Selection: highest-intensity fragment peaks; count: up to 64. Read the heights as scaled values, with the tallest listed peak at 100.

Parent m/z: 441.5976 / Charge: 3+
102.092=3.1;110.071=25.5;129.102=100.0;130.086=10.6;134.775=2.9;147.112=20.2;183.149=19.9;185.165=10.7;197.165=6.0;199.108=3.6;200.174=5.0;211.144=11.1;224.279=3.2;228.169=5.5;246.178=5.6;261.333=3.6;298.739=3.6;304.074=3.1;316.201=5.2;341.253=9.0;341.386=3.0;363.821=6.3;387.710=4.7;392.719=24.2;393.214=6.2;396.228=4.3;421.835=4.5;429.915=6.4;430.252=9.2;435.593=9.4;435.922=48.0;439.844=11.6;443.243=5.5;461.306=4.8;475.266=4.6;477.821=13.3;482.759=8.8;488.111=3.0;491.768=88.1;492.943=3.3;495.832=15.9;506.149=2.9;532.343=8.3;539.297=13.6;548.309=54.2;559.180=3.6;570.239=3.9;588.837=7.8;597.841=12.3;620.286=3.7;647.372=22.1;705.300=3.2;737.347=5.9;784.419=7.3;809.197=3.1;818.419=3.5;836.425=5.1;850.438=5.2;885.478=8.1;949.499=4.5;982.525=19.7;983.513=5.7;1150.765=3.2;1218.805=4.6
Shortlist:
1. KVLPTHDASKVK | 99%
Error: -0.6 ppm; Share of listed intensity explained: 74%; Source protein: Filamin-A (FLNA, P21333); Order taken from the database: none
Assignments:
102.092=3.1 = ?;110.071=25.5 = H immonium;129.102=100.0 = y(1)-H2O;130.086=10.6 = y(1)-NH3;134.775=2.9 = ?;147.112=20.2 = y(1);183.149=19.9 = ?;185.165=10.7 = ?;197.165=6.0 = ?;199.108=3.6 = internal-PT;200.174=5.0 = a(2);211.144=11.1 = b(2)-NH3;224.279=3.2 = ?;228.169=5.5 = b(2);246.178=5.6 = y(2);261.333=3.6 = ?;298.739=3.6 = ?;304.074=3.1 = ?;316.201=5.2 = ?;341.253=9.0 = b(3);341.386=3.0 = ?;363.821=6.3 = ?;387.710=4.7 = b(7)-NH3++;392.719=24.2 = y(7)++;393.214=6.2 = ?;396.228=4.3 = b(7)++;421.835=4.5 = ?;429.915=6.4 = ?;430.252=9.2 = ?;435.593=9.4 = prec-H2O+++;435.922=48.0 = prec-NH3+++;439.844=11.6 = ?;443.243=5.5 = y(8)++;461.306=4.8 = y(4);475.266=4.6 = b(9)++;477.821=13.3 = ?;482.759=8.8 = y(9)-H2O++;488.111=3.0 = ?;491.768=88.1 = y(9)++;492.943=3.3 = ?;495.832=15.9 = ?;506.149=2.9 = ?;532.343=8.3 = y(5);539.297=13.6 = b(10)++;548.309=54.2 = y(10)++;559.180=3.6 = ?;570.239=3.9 = ?;588.837=7.8 = b(11)++;597.841=12.3 = y(11)++;620.286=3.7 = ?;647.372=22.1 = y(6);705.300=3.2 = ?;737.347=5.9 = ?;784.419=7.3 = y(7);809.197=3.1 = ?;818.419=3.5 = ?;836.425=5.1 = ?;850.438=5.2 = ?;885.478=8.1 = y(8);949.499=4.5 = b(9);982.525=19.7 = y(9);983.513=5.7 = ?;1150.765=3.2 = ?;1218.805=4.6 = ?

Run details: The sample was obtained from Homo sapiens. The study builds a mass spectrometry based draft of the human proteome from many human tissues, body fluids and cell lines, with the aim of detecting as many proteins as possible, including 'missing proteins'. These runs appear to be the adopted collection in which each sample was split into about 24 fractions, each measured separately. Fragmentation by HCD.